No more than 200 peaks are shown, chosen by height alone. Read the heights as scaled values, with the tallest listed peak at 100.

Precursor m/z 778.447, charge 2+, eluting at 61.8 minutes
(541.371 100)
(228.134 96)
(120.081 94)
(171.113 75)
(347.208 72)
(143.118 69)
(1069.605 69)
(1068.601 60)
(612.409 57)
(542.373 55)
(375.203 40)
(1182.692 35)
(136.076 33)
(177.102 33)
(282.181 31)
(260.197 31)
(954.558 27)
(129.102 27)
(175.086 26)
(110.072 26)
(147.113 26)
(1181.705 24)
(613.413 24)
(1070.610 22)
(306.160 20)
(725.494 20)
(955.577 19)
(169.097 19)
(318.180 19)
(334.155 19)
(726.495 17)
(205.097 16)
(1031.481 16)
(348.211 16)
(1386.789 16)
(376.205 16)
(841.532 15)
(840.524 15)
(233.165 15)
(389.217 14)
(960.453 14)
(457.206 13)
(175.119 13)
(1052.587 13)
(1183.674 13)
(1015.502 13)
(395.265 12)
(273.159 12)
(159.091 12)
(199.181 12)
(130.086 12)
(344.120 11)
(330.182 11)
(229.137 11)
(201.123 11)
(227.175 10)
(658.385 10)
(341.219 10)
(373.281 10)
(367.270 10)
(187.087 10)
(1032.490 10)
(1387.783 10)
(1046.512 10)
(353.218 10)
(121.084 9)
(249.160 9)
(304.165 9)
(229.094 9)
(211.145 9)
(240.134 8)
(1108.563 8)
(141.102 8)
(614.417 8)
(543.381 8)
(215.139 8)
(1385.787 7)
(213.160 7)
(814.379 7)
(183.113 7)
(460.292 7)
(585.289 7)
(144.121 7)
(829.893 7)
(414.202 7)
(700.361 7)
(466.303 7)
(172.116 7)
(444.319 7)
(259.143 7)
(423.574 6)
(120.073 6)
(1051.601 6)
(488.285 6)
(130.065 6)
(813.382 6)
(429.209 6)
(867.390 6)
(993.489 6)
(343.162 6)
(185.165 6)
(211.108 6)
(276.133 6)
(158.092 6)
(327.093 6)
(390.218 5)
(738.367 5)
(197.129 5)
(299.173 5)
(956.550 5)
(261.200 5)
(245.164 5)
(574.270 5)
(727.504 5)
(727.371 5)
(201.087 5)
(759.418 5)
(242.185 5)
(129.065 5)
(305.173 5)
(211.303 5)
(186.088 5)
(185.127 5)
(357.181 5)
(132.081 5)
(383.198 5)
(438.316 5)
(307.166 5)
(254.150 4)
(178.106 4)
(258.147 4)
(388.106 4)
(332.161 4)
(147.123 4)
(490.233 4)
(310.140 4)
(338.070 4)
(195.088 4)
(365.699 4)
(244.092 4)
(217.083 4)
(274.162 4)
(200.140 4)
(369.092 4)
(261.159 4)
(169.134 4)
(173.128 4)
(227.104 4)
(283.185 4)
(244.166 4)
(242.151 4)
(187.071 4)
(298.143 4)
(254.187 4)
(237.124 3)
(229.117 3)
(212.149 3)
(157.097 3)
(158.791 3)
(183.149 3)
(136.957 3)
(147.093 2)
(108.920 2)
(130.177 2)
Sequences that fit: {"AVGFINNDIAPALLK": 0.99}
Mods: none
Neutral mass: 1554.879 Da
Residues the ladder does not order: A1-V2
Fragment annotation: 147.113: y1 | 260.197: y2 | 373.281: y3 | 444.319: y4 | 541.371: y5 | 612.409: y6 | 725.494: y7 | 840.524: y8 | 954.558: y9 | 1068.601: y10 | 1181.705: y11 | 1385.787: y13 | 171.113: b2 | 228.134: b3 | 375.203: b4 | 488.285: b5 | 129.102: y1-H2O | 130.086: y1-NH3 | 242.185: y2-H2O | 813.382: b8-H2O | 814.379: b8-NH3 | 143.118: a2 | 200.140: a3 | 347.208: a4 | 460.292: a5 | 141.102: internal-AP-CO | 157.097: internal-VG | 169.097: internal-AP | 177.102: internal-GF-CO | 185.127: internal-IA | 199.181: internal-LL-CO | 201.123: internal-DI-CO | 205.097: internal-GF | 227.175: internal-LL | 229.094: internal-NN | 229.117: internal-DI | 233.165: internal-FI-CO | 240.134: internal-APA | 261.159: internal-FI | 282.181: internal-IAP | 304.165: internal-VGF | 318.180: internal-GFI | 343.162: internal-NDI | 344.120: internal-NND | 353.218: internal-IAPA | 395.265: internal-PALL | 414.202: internal-NDIA | 457.206: internal-INND | 120.081: imm. F | 121.084: imm. F isotope | 144.121: a2 isotope | 172.116: b2 isotope | 178.106: internal-GF-CO isotope | 229.137: b3 isotope | 261.200: y2 isotope | 283.185: internal-IAP isotope | 348.211: a4 isotope | 376.205: b4 isotope | 542.373: y5 isotope | 543.381: y5 2nd isotope | 613.413: y6 isotope | 614.417: y6 2nd isotope | 726.495: y7 isotope | 727.504: y7 2nd isotope | 841.532: y8 isotope | 1069.605: y10 isotope | 1070.610: y10 2nd isotope

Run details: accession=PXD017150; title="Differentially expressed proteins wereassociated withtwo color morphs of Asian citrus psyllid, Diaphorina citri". The sample is from Diaphorina citri. Digestion: trypsin. Measured on Q Exactive.